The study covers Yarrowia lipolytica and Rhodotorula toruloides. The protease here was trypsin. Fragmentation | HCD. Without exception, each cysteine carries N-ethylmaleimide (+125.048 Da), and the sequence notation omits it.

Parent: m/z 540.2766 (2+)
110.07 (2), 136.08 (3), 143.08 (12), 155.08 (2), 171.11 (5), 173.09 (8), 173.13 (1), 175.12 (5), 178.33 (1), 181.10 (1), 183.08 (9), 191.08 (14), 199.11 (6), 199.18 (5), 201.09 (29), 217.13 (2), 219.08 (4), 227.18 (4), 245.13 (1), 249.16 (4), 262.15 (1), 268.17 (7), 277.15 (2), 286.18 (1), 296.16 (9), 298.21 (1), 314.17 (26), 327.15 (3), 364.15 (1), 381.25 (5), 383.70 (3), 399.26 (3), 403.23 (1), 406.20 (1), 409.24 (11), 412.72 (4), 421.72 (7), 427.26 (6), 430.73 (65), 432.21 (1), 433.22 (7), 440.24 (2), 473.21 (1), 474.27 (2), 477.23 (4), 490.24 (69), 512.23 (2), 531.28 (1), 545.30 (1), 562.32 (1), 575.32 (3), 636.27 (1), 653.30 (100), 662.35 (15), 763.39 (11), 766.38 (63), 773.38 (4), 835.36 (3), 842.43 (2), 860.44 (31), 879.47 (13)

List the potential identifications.
EAILYGGNSR (confident)

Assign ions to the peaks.
y1 at 175.12; y2 at 262.15; y4 at 433.22; y5 at 490.24; y6 at 653.30; y6(2+) at 327.15; y7 at 766.38; y7(2+) at 383.70; y8 at 879.47; y8(2+) at 440.24; b2 at 201.09; b3 at 314.17; b4 at 427.26; y2-NH3 at 245.13; y5-NH3 at 473.21; y6-NH3 at 636.27; b2-H2O at 183.08; b3-H2O at 296.16; b4-H2O at 409.24; a2 at 173.09; a3 at 286.18; a4 at 399.26; precursor-H2O(2+) at 531.28; int. IL-CO at 199.18; int. IL at 227.18; int. LY-CO at 249.16; int. LY at 277.15; int. AIL at 298.21; imm. Y at 136.08
Apparently also in the isolation window: SMPTSTALDR, 2+, precursor 539.76. Ions: b2 at 219.08; y3 at 403.23; y4 at 474.27; y5 at 575.32; y6 at 662.35; y7 at 763.39; y8 at 860.44